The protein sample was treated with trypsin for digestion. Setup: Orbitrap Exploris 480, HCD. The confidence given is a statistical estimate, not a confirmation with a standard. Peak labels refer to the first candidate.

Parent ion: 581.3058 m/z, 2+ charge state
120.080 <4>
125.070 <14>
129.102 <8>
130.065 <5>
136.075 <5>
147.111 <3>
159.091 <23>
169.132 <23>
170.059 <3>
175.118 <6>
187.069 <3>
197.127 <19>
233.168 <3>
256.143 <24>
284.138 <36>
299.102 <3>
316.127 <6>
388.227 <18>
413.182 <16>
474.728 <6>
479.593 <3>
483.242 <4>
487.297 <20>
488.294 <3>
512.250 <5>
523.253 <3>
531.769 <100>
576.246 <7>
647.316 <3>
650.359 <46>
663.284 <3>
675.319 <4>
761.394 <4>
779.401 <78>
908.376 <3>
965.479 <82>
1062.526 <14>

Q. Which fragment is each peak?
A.
mz,ion
175.118,y1 +R
388.227,y4 +GGV
487.297,y5 +V
650.359,y6 +Y
779.401,y7 +E
965.479,y8 +W
483.242,y8++
1062.526,y9 +P
531.769,y9++
197.127,b2 +VP
512.250,b4 +WE
761.394,y7-H2O
474.728,y8-NH3++
523.253,y9-NH3++
169.132,a2
256.143,internal PW-CO
284.138,internal PW
316.127,internal WE
413.182,internal PWE
576.246,internal PWEY
136.075,imm. Y
159.091,imm. W

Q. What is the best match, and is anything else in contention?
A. VPWEYVGGVR
Confidence: confident, 99%

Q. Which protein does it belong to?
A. Stress-activated map kinase-interacting protein 1 homolog (sinh-1, Q9NA80), residues 481 to 490.

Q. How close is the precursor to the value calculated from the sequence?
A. Theory gives m/z 581.3062; the error is then -0.7 ppm.

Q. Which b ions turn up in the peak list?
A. b2 and b4.

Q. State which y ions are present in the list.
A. y1, y4, y5, y6, y7, y8 and y9.